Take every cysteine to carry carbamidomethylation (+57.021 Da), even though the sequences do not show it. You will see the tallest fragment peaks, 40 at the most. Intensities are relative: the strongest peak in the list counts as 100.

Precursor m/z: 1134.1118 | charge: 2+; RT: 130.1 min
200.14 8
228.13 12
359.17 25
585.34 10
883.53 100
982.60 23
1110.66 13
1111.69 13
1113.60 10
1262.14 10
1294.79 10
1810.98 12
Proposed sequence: NLMVNNTGEAIQVPVGLATLGR, 0.90
Modified residues: none
Chemical formula: C97H167N29O31S
Precursor error: -0.6 ppm
Cleavages seen: 5 of 21
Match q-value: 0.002
Interpreted peaks:
a2	200.14
b2	228.13
b3	359.17
y9	883.53
y10	982.60
y11	1110.66

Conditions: Digestion protease: trypsin. The mass spectrometer was Q Exactive.